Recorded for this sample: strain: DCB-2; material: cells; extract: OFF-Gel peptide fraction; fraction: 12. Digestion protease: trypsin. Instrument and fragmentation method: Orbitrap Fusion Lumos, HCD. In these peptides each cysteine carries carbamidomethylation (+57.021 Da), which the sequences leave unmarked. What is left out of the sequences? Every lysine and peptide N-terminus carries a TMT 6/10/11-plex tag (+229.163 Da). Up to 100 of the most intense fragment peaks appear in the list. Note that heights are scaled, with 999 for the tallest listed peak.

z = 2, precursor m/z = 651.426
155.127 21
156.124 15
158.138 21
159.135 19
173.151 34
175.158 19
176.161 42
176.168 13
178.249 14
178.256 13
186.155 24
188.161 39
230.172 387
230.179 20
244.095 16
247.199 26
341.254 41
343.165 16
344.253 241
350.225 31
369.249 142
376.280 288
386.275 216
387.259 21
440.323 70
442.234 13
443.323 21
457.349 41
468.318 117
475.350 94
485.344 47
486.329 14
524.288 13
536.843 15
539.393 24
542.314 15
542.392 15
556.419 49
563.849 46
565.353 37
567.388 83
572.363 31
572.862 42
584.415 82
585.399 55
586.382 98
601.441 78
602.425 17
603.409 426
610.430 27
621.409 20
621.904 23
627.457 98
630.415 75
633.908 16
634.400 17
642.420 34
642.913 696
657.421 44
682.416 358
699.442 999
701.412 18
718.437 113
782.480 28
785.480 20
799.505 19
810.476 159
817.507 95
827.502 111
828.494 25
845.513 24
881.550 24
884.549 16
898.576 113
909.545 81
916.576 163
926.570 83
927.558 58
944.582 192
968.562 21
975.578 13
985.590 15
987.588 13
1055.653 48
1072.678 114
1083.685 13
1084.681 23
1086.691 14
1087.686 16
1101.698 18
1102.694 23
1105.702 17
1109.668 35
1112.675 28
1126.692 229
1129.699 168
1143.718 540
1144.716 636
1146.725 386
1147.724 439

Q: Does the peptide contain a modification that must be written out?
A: The answer is no.

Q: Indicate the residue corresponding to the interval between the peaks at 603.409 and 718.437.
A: They sit 115.028 apart, and that matches aspartate (D) (residue mass 115.027).

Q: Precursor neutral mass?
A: A neutral mass of 1300.837 Da follows from (m/z − 1.00728) × 2.

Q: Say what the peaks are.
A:
mz,ion
699.442,b4
642.913,parent-NH3(2+)
603.409,y3
230.172,tag ion
682.416,b4-NH3
376.280,y1
386.275,b1
916.576,y6
810.476,b5-NH3
468.318,b2-NH3
898.576,a6
718.437,y4
827.502,b5
586.382,y3-NH3
817.507,y5
475.350,y2
926.570,b6
567.388,b3-NH3
584.415,b3
909.545,b6-NH3
585.399,y3-H2O
556.419,a3
485.344,b2
457.349,a2
642.420,parent-H2O(2+)
350.225,b4(2+)
799.505,a5
701.412,y4-NH3
244.095,internal-DQ
343.165,internal-VDQ
442.234,internal-VVDQ

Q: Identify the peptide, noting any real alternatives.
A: RVVDQVK (almost certain, 99%)

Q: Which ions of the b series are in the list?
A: b1, b2, b3, b4, b5 and b6.

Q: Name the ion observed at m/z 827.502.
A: The peak at m/z 827.502 comes from b5, that is, the first 5 residues (RVVDQ), charge 1+.

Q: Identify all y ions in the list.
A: y1, y2, y3, y4, y5 and y6.